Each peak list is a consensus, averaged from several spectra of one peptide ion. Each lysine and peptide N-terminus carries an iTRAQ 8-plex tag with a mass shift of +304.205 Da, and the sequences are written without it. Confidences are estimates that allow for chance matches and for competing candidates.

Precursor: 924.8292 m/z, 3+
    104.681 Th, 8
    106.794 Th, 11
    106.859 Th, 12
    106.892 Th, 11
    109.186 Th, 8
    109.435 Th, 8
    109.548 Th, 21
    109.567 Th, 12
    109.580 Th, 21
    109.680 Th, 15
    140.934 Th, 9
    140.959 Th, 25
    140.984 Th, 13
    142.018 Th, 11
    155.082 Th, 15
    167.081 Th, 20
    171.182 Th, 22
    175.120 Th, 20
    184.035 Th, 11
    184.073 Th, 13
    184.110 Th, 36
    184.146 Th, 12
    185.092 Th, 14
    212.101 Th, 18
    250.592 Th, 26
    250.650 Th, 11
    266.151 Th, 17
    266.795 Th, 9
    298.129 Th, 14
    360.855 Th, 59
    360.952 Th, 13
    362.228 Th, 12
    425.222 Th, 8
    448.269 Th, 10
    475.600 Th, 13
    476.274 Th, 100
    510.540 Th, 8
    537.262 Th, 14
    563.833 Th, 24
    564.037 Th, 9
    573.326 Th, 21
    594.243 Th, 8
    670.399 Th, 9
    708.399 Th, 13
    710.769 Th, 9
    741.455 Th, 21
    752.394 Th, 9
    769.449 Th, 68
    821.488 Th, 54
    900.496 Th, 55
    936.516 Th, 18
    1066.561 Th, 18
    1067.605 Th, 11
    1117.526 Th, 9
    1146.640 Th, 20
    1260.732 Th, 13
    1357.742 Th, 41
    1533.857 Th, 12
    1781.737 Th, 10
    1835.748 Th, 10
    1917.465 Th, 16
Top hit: GNPPVMPSVMTPGGPLDLSSVLFR 99%
Mods: only the fixed ones
Molecular formula: C117[13C]7H202N31[15N]O35S2
Monoisotopic mass: 2771.4657 Da
Intensity explained: 52%
From protein: ATP-dependent Clp protease proteolytic subunit 6, chloroplastic (CLPP6, Q9SAA2)
Species: Arabidopsis thaliana
Order taken from the database: P7-T11, P12-G14, P15-L16, S19-F23
Peak annotations:
476.27 b2+
769.45 b5+
900.50 b6+
821.49 y7+
1357.74 y13+
184.11 int. NP-CO
573.33 b3+
741.46 a5+
167.08 int. PS-H2O
175.12 y1+
1146.64 y10+
212.10 int. NP
936.52 y8+
1066.56 b8-H2O+
155.08 int. PG
537.26 int. PGGPLD
185.09 int. PS
708.40 y6+
362.23 b1+
448.27 a2+
670.40 b4+
425.22 int. PPVM

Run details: Species: Arabidopsis thaliana. Note that fragmentation was by HCD.